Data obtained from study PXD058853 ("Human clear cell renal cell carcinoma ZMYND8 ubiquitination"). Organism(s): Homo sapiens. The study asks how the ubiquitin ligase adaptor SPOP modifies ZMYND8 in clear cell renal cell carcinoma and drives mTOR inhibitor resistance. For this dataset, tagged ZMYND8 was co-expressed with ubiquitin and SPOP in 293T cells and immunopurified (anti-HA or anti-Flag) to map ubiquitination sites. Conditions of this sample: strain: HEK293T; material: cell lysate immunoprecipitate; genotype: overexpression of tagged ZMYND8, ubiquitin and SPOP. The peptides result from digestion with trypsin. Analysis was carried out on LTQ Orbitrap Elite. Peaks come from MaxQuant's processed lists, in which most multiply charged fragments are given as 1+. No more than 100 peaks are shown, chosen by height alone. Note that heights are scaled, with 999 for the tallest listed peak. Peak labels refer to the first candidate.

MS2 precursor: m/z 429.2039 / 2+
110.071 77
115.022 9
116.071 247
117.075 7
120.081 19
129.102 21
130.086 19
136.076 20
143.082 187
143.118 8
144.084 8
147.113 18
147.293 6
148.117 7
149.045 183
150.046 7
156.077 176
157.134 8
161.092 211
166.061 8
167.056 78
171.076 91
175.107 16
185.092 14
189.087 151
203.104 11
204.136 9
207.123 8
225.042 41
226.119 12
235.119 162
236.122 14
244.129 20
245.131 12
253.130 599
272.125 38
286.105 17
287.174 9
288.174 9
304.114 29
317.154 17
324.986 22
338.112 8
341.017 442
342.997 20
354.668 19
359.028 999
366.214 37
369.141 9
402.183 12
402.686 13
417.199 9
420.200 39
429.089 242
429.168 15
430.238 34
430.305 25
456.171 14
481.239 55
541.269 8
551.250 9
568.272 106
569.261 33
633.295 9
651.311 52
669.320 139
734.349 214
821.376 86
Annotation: y1 at 156.077, y2 at 253.130, y3 at 366.214, y4 at 481.239, y5 at 568.272, y6 at 669.320, b2 at 189.087, y2-H2O at 235.119, y6-H2O at 651.311, b2-H2O at 171.076, b3-H2O at 272.125, a2 at 161.092, prec-H2O^2 at 420.200, internal-TSD-H2O at 286.105, internal-TSD at 304.114, internal-TSDI at 417.199, imm(H) at 110.071, y2-H2O M+1 at 236.122
Candidate: STTSDIPH (very strong, 99%)
Modifications: none
Chemical formula: C35H56N10O15
Mass error: +0.7 ppm
Protein's organism: Homo sapiens
Termini: one end was not made by the enzyme